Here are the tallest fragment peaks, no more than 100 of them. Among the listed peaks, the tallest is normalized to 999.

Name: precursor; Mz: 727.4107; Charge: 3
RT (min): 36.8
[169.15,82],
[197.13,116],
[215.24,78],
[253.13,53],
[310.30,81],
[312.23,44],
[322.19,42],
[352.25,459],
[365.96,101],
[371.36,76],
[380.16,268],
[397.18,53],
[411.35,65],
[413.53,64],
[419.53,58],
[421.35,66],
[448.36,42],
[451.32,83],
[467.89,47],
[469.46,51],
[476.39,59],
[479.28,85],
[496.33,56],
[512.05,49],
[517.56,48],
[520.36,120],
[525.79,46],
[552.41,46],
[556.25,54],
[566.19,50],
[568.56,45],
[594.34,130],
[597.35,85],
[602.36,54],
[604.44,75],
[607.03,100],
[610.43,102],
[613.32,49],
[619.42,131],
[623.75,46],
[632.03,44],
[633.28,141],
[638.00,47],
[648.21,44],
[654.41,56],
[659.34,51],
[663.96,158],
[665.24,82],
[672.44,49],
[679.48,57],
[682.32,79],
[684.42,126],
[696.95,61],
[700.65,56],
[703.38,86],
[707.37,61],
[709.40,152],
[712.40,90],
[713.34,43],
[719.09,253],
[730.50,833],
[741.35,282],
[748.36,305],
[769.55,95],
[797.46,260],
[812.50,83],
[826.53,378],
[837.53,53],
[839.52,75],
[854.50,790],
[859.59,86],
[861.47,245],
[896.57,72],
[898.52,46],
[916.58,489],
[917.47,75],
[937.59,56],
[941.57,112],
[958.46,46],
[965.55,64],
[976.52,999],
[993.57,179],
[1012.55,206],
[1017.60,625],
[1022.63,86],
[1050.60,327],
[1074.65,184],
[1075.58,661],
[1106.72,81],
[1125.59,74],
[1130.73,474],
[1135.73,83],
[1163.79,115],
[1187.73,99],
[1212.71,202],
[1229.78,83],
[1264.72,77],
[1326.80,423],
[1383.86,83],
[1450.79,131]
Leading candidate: IRD(cam)NQGIPVITGEPIVVFR
Confidence in the match: 50%
Other candidates: (cam)-IRDNQGIPVITGEPIVVFR (confidence 20%)
Ions assigned, assuming the first:
  322.19 y2
  421.35 y3
  520.36 y4
  730.50 y6
  365.96 y6^2
  859.59 y7
  916.58 y8
  1017.60 y9
  1130.73 y10
  1229.78 y11
  1326.80 y12
  663.96 y12^2
  556.25 b4
  684.42 b5
  741.35 b6
  371.36 b6^2
  854.50 b7
  476.39 b8^2
  1050.60 b9
  525.79 b9^2
  1163.79 b10
  1264.72 b11
  1450.79 b13
  898.52 y8-18
  1212.71 y11-17
  253.13 b2-17
  837.53 b7-17
  826.53 a7
  633.28 y5 or b11^2
  712.40 y6-18 or y13-17^2
  861.47 y16-17^2 or y16-18^2
  917.47 y8 13C

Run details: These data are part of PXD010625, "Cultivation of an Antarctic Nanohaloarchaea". Conditions of this sample: run type: fraction series; organism: Candidatus Nanohaloarchaeum antarcticus with Halorubrum lacusprofundi (enrichment co-culture); material: cells (whole cell protein extract); extract: SDS-PAGE gel slice, in-gel trypsin digest; fraction: gel slice 95-175 kDa. Proteins were cut into peptides with trypsin. These spectra were measured on Orbitrap Fusion Lumos. Expect fragment mass errors of up to 0.5 m/z.